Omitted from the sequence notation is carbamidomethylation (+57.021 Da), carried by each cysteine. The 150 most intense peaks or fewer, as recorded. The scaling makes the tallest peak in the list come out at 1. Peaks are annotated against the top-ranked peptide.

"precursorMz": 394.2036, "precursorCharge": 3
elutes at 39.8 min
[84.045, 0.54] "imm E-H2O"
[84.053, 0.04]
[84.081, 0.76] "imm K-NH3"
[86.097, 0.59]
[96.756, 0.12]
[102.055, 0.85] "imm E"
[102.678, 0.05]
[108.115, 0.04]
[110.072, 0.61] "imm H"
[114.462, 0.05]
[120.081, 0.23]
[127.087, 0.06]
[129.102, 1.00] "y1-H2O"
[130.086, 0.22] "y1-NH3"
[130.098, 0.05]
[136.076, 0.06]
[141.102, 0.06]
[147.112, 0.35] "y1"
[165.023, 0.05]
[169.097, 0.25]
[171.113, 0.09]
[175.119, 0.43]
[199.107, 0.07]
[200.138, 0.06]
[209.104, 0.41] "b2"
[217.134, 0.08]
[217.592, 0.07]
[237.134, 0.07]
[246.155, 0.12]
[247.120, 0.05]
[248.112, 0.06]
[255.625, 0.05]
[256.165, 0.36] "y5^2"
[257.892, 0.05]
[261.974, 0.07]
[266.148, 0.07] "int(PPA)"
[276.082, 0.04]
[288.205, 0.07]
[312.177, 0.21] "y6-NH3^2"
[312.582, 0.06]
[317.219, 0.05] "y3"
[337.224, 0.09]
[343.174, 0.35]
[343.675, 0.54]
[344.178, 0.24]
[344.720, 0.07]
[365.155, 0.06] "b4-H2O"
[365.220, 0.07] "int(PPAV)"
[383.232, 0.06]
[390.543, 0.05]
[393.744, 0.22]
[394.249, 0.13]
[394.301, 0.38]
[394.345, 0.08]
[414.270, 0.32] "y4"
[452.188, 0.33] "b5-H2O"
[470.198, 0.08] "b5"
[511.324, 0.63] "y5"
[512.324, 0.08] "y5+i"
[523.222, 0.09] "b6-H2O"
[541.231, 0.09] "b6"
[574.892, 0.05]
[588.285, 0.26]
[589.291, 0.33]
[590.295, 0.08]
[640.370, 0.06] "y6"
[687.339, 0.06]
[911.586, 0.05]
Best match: HASSSAEPPAVK
Match confidence: 99%
Formula: C50H81N15O18; Theoretical neutral mass: 1179.5884 Da; Error: +0.5 ppm; Matched intensity: 54%; Order not shown by the fragments: H1-A2, A10-V11

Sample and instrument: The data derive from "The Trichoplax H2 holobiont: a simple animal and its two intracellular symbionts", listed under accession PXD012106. This one is from Trichoplax sp. H2. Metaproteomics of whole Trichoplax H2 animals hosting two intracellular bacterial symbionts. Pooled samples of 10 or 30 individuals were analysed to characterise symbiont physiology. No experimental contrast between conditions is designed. Conditions of this sample: material: whole animals. Digestion of the proteins employed trypsin. For these measurements the instrument was Q Exactive and fragmentation was done by HCD.